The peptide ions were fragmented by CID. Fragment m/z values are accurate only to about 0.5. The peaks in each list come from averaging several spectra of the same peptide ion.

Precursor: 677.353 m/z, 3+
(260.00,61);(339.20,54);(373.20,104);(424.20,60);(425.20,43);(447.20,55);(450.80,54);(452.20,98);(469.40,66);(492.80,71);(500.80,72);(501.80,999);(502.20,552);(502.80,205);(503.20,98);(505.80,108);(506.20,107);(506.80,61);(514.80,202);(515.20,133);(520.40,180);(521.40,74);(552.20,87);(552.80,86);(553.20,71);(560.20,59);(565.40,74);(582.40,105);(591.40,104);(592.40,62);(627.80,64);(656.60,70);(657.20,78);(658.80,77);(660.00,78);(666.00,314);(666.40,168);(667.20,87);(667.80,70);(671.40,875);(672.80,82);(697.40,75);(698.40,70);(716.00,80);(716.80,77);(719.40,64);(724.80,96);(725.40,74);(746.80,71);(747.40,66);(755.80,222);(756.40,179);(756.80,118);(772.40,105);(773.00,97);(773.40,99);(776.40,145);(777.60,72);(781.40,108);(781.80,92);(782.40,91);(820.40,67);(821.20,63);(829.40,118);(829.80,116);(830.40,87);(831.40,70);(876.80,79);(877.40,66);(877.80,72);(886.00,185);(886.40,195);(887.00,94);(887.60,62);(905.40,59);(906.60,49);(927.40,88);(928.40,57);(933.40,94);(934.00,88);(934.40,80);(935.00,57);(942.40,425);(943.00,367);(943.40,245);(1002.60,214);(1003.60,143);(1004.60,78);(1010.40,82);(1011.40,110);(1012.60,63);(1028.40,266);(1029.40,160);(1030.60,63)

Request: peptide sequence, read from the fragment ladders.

With m/z 677.353 and charge 3+, the precursor has a neutral mass of 2029.037 Da.

y-ion series, C-terminus onward, starting at 19.018 (water plus a proton):
y 373.20: +354.18 = residues left unassigned
y 520.40: +147.20 = F
y 591.40: +71.00 = A
y 719.40: +128.00 = K/Q
y 776.40: +57.00 = G
y 905.40: +129.00 = E
y 1002.60: +97.20 = P
Gap from the last y ion to MH+: 1027.44 = residues left unassigned

b ladder, read from the N-terminal end, beginning with a proton (1.007):
b 469.40: +468.39 = residues left unassigned
b 582.40: +113.00 = L/I
b 697.40: +115.00 = D
b 927.40: +230.00 = perhaps D + D, or E + T, or M + V (order unknown)
b 1028.40: +101.00 = T

That gives [468.39 Da]LD[230.00 Da]TPEG(K/Q)AF[354.18 Da]; these steps do not settle the rest. Mass does not tell L from I, so L stands for either.

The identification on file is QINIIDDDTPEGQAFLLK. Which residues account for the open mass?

QINI accounts for the 468.39 gap (calc. 468.270).
DD accounts for the 230.00 gap (calc. 230.054).
LLK accounts for the 354.18 gap (calc. 354.263).
Total: 2029.037 Da calculated, 2029.037 Da from the precursor.

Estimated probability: 99%
Peak assignments: {"373.20": "y3", "520.40": "y4", "591.40": "y5", "719.40": "y6", "776.40": "y7", "905.40": "y8", "1002.60": "y9", "501.80": "y9++", "552.20": "y10++", "724.80": "y13++", "781.40": "y14++", "469.40": "b4", "582.40": "b5", "697.40": "b6", "927.40": "b8", "1028.40": "b9", "514.80": "b9++", "755.80": "b14++", "942.40": "b17++", "339.20": "b3-NH3", "452.20": "b4-NH3", "886.00": "b16++ or y16-H2O++", "671.40": "precursor-H2O+++", "521.40": "y4 isotope", "777.60": "y7 isotope", "928.40": "b8 isotope", "1003.60": "y9 isotope", "1029.40": "b9 isotope"}